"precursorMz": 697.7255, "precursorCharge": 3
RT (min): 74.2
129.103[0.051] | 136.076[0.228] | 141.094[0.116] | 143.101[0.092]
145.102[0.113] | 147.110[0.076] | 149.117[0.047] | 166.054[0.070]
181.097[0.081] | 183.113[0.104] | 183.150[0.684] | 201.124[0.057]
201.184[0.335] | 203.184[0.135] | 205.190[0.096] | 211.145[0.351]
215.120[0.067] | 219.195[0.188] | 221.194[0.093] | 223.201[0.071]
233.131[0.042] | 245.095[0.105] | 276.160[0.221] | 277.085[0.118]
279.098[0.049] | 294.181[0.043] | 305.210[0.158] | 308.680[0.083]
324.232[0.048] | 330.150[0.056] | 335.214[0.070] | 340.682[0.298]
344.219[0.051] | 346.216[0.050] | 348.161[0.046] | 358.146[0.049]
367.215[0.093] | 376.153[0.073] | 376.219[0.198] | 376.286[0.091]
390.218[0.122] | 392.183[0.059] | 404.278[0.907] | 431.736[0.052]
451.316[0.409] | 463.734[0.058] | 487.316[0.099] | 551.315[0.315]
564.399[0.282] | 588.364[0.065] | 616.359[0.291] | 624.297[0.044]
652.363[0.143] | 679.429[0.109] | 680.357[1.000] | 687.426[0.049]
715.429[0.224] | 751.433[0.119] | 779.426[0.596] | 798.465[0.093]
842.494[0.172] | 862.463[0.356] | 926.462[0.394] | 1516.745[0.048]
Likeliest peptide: [iTRAQ8plex]-VM[Oxidation]EVM[Oxidation]PLIYDLK[iTRAQ8plex]
Confidence in the match: 0.99
Calculated monoisotopic mass: 2090.1617 Da
Precursor error: -3.4 ppm
Intensity explained: 68%
Backbone bonds with an ion: 9 of 11
Protein match: Pyruvate dehydrogenase phosphatase regulatory subunit, mitochondrial (Pdpr, A0A8I5ZQQ3)
Fragment ions:
mz,ion
136.076,imm(Y)
183.150,internal PL-CO
211.145,internal PL
245.095,internal M[Oxidation]P
277.085,internal M[Oxidation]E
279.098,internal YD
305.210,cleaved tag
324.232,internal PLI
358.146,internal M[Oxidation]EV-H2O
376.153,internal M[Oxidation]EV
376.286,a1
392.183,internal IYD
404.278,b1
451.316,y1
487.316,b2-CH4SO
551.315,b2
564.399,y2
616.359,b3-CH4SO
652.363,a3
679.429,y3
680.357,b3
715.429,b4-CH4SO
751.433,a4
779.426,b4
842.494,y4
862.463,b5-CH4SO
926.462,b5

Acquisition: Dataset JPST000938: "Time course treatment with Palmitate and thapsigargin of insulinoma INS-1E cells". Taxonomy: Rattus rattus. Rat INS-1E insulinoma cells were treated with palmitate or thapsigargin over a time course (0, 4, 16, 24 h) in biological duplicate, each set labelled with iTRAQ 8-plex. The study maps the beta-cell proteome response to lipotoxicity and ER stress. Sample details: material: INS-1E insulinoma cells; strain: INS-1E. The protease here was trypsin. Instrument used: LTQ Orbitrap Velos. Fragmentation used: HCD.